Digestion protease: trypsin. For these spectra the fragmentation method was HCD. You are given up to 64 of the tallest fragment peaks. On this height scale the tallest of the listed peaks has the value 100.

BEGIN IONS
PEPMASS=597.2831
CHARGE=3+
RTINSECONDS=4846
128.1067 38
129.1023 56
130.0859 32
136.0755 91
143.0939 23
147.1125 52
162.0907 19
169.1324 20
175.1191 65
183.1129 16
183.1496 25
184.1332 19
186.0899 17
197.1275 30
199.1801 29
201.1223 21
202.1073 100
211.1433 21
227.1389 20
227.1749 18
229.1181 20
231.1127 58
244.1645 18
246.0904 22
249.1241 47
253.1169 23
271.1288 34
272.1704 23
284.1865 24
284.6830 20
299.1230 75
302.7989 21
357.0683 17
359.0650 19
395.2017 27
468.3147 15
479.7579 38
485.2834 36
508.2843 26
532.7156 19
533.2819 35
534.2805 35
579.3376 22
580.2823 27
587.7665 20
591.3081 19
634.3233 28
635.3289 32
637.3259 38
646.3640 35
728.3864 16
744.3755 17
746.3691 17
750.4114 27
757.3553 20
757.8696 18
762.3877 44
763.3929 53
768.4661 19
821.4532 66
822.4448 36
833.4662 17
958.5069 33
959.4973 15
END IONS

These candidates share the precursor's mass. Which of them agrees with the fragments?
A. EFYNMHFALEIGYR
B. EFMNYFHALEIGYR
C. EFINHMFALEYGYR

B
Ion matches (b and y): 7 for A, 9 for B and 3 for C.

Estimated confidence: 0.99
Explained peaks:
136.0755	Imm-Y
175.1191	y1+
249.1241	a2+
395.2017	y3+
479.7579	y8++
508.2843	y4+
637.3259	y5+
750.4114	y6+
757.3553	y12++
821.4532	y7+
958.5069	y8+